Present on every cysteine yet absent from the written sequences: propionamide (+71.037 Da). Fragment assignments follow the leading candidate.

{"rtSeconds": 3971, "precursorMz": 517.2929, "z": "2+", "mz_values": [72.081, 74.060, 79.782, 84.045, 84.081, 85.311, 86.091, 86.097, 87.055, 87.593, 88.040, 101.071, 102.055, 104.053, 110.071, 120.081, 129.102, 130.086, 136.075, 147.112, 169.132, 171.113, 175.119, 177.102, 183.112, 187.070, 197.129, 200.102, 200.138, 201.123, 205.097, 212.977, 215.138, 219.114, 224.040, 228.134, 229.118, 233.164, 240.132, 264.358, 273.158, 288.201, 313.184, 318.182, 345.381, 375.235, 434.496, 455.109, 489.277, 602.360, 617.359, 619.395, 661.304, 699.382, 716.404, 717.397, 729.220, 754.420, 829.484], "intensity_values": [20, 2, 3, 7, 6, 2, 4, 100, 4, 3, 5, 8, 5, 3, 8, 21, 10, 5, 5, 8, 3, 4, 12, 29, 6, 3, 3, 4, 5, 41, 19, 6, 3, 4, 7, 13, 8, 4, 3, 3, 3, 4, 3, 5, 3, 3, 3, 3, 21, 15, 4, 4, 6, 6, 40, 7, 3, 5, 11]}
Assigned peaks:
* 86.097 = imm L/I
* 201.123 = SL internal
* 716.404 = y6
* 177.102 = a2
* 120.081 = imm F
* 489.277 = y4
* 205.097 = b2
* 602.360 = y5
* 228.134 = IN internal
* 175.119 = y1
* 829.484 = y7
* 699.382 = y6-NH3
* 183.112 = SL-H2O internal
* 200.138 = IN-CO internal
* 318.182 = b3
* 288.201 = y2
* 87.055 = imm N
* 375.235 = y3
Suggested sequence: GFININSLR
Assignment confidence: 0.99
Mods: none | Formula: C46H76N14O13 | Share of listed intensity explained: 64% | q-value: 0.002 | Taxon: Bos taurus | Cleavage: one end was not made by the enzyme | Order not fixed by the main ion series: G1-F2

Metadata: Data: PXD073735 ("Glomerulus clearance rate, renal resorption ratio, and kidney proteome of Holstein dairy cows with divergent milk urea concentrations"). Source species: Bos taurus. Conditions of this sample: strain: German Holstein; material: kidney cortex and medulla; medium: total mixed ration, 15% crude protein. Proteolysis was carried out with trypsin. What were the spectra measured on? Q Exactive HF.